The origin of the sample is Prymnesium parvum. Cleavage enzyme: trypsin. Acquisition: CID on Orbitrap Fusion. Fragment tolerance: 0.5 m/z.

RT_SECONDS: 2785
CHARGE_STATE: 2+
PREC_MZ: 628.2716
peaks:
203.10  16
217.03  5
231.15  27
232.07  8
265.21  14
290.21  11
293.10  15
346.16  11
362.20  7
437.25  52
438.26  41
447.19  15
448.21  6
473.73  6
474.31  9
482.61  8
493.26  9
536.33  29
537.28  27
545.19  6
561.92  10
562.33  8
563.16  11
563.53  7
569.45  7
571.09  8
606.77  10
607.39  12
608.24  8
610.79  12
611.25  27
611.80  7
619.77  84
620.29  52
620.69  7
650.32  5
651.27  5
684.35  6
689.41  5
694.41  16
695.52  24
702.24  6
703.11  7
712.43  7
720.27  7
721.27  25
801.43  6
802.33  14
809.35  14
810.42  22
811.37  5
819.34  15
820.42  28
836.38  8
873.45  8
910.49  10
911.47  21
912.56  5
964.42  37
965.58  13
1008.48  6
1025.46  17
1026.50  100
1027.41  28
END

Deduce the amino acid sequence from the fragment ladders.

The precursor sits at m/z 628.2716 with charge 2+, so the neutral mass is 1254.529 Da.

y series from the C-terminal end, starting value H2O + H+ (19.018):
y2 290.21: +271.19 = a gap that fits D + R (order open)
y3 437.25: +147.04 = F
y4 536.33: +99.08 = V
y5 607.39: +71.06 = A
y6 694.41: +87.02 = S
y7 809.35: +114.94 = D
y8 910.49: +101.14 = T
y9 1025.46: +114.97 = D
MH+ minus the last y ion: 230.08 = a gap that fits D + D, or E + T, or M + V (order open)

Stepping through the b ions from the N-terminus, beginning from a proton (1.007):
b2 231.15: +230.14 = a gap that fits D + D, or E + T, or M + V (order open)
b3 346.16: +115.01 = D
b4 447.19: +101.03 = T
b5 562.33: +115.14 = D
b7 720.27: +157.94 = a gap that fits A + S, or G + T (order open)
b8 819.34: +99.07 = V
Interval from the last b ion to the full peptide (MH+ less H2O): 418.19 = a gap, not read here

These singly charged ions give only part of the sequence: [gap 230.14]DTDSAVF[gap 271.19].

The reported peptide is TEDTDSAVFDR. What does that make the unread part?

- TE: calculated 230.090, observed 230.14
- DR: calculated 271.128, observed 271.19
The peptide's calculated mass is 1254.536 Da.

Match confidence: almost certain
Peak assignments: 290.21 -> y(2), 437.25 -> y(3), 536.33 -> y(4), 607.39 -> y(5), 694.41 -> y(6), 809.35 -> y(7), 910.49 -> y(8), 1025.46 -> y(9), 231.15 -> b(2), 346.16 -> b(3), 447.19 -> b(4), 562.33 -> b(5), 720.27 -> b(7), 819.34 -> b(8), 1008.48 -> y(9)-NH3, 545.19 -> b(5)-NH3, 702.24 -> b(7)-H2O, 801.43 -> b(8)-H2O, 203.10 -> a(2), 619.77 -> precursor-H2O²⁺, 448.21 -> b(4)+i